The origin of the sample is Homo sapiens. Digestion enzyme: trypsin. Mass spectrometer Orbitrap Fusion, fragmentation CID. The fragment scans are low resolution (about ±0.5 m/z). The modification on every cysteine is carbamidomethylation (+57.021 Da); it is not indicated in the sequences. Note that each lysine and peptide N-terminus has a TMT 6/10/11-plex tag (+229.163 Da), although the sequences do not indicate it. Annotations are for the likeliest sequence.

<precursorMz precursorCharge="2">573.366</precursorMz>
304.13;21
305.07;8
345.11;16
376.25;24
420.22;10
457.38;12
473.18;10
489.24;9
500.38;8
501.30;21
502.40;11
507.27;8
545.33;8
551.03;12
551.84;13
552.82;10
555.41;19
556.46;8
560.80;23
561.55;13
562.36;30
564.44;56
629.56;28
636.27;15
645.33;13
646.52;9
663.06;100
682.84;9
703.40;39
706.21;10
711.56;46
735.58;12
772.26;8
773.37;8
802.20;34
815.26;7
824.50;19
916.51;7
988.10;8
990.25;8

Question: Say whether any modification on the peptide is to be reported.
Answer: None.

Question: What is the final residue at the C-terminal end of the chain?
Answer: Arginine, i.e. R.

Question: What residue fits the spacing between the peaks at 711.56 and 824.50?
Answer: Delta = 112.94; match: leucine or isoleucine (L/I) (residue mass 113.08).

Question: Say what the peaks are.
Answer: 564.44 (parent-18^2), 711.56 (b5), 304.13 (y2-18), 501.30 (b3), 824.50 (b6), 645.33 (y5), 473.18 (a3), 815.26 (y7)

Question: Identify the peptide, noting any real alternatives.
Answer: TGLPLIFR [98%]

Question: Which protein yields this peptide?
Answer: Intermembrane lipid transfer protein VPS13D (VPS13D, Q5THJ4), residues 3290 to 3297.

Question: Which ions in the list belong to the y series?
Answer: y5 and y7.

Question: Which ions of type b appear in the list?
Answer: b3, b5 and b6.